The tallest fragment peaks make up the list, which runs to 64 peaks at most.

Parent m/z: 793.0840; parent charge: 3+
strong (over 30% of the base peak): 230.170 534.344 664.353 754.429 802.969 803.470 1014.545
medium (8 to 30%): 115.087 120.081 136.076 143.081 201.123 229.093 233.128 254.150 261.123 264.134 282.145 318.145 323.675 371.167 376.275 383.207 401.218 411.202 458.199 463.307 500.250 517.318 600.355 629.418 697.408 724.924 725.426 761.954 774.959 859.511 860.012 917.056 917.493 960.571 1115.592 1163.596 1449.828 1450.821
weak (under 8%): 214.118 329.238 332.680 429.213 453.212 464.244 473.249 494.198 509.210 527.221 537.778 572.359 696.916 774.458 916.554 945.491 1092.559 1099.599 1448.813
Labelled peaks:
664.35,b(4)+
1014.55,y(7)+
754.43,y(5)+
534.34,y(3)+
230.17,cleaved tag
463.31,y(2)+
233.13,internal PY-CO
376.28,y(1)+
600.36,b(4)-CH4SO+
517.32,b(3)+
136.08,Imm-Y
697.41,y(4)+
917.49,y(6)+
264.13,internal PPS-H2O
120.08,Imm-F
500.25,internal PPSFA
318.15,internal PYG
282.15,internal PPS
1115.59,y(8)+
1163.60,b(9)+
201.12,internal VT
261.12,internal PY
945.49,b(7)+
1099.60,b(9)-CH4SO+
329.24,b(1)+
429.21,internal PPSF
1092.56,b(8)+
Possible identities:
1. [+229.1629]-VSTM[+15.9949]PPSFAVTPYGYASK[+229.1629] (very strong, 99%)
Elemental formula: C104[13C]8H171N21[15N]2O31S
Error: -5.9 ppm
Intensity explained: 56%
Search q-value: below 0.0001
Source protein: Myomesin-1 (MYOM1, A0A9L0SLX0)
Position in protein: 394-411

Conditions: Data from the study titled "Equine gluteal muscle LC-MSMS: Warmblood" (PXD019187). The sample was obtained from Equus caballus. For digestion, trypsin was used. Instrument used: Q Exactive HF.